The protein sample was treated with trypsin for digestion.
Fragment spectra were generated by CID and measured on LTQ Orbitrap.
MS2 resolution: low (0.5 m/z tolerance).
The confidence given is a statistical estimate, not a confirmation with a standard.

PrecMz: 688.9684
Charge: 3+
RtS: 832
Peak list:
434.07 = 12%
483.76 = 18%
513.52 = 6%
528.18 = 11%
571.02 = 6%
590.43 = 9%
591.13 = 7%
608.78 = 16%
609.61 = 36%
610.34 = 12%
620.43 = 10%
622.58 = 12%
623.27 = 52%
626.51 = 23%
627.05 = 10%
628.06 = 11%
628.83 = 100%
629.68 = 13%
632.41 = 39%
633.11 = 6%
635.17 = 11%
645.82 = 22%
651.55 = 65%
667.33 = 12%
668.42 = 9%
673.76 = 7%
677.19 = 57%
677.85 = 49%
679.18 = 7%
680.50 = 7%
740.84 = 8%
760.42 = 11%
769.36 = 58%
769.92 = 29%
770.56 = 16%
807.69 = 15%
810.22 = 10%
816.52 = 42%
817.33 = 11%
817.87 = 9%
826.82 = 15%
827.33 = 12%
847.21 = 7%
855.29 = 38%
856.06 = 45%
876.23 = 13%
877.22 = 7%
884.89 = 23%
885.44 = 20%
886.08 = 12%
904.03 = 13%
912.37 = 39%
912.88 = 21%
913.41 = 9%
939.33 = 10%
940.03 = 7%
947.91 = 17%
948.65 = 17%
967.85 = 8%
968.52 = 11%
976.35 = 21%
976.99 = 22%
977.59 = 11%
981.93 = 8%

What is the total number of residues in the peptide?
The peptide has 19 residues.

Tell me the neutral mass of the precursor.
Using (m/z − 1.00728) × 3, the mass is 2063.883 Da.

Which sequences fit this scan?
LGANGDGFDHDRPAAHHDY
Reliability: near certain

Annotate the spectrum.
434.07 = y3, 483.76 = y8++ or b10-H2O++, 513.52 = y13+++, 528.18 = b6, 609.61 = y10++, 632.41 = y17+++, 651.55 = y18+++, 667.33 = y11++, 677.19 = b13++, 740.84 = y12++, 769.36 = y13++, 810.22 = y7, 816.52 = b16++, 826.82 = y14++, 847.21 = b9, 855.29 = y15++, 884.89 = b17++, 912.37 = y16++, 947.91 = y17++, 976.35 = y18++

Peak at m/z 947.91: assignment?
The m/z 947.91 peak is y17++, meaning the last 17 residues (ANGDGFDHDRPAAHHDY), charge 2+.

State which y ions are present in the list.
y3, y7, y10, y11, y12, y13, y14, y15, y16, y17 and y18.

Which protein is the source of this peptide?
Acetate--CoA ligase (acs2, Q9HQU8, Halobacterium salinarum), residues 230 to 248.